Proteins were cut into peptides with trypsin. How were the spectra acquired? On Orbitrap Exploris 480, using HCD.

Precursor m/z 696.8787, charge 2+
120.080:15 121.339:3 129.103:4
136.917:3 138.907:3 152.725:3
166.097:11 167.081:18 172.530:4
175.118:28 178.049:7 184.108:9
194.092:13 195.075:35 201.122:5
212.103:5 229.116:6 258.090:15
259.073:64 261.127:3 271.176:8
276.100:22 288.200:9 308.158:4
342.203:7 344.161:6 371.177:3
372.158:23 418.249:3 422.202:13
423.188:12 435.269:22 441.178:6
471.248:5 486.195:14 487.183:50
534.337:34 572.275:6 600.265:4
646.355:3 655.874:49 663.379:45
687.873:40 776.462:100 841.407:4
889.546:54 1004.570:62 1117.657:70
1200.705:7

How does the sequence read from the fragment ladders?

For precursor m/z 696.8787 and charge 2+: neutral mass 1391.743 Da.

Beginning at water plus a proton (19.018), read the y ions from the C-terminus:
y1 175.118: +156.100 = R
y2 288.200: +113.082 = L/I
y3 435.269: +147.069 = F
y4 534.337: +99.068 = V
y5 663.379: +129.042 = E
y6 776.462: +113.083 = L/I
y7 889.546: +113.084 = L/I
y8 1004.570: +115.024 = D
y9 1117.657: +113.087 = L/I
What is left from the last y ion to MH+: 275.09 = a mass that would fit M(+15.99) + Q

Combined: (275.09 Da)LDLLEVFLR. These steps give only the mass of each gap. Any L could be I.

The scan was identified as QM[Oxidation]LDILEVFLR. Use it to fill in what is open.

275.09 = QM[Oxidation] (calculated 275.094)
Calculated mass 1391.748 Da; observed 1391.743 Da.

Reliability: confident
Identified fragments: 120.080 [Imm-F], 175.118 [y1], 201.122 [internal LD-CO], 212.103 [b2-CH4SO], 229.116 [internal LD], 258.090 [b2-H2O], 259.073 [b2-NH3], 261.127 [internal M[Oxidation]L], 271.176 [y2-NH3], 276.100 [b2], 288.200 [y2], 342.203 [internal LDI], 371.177 [b3-H2O], 372.158 [b3-NH3], 435.269 [y3], 486.195 [b4-H2O], 487.183 [b4-NH3], 534.337 [y4], 600.265 [b5-NH3], 646.355 [y5-NH3], 663.379 [y5], 687.873 [precursor-H2O 2+], 776.462 [y6], 841.407 [b7-H2O], 889.546 [y7], 1004.570 [y8], 1117.657 [y9]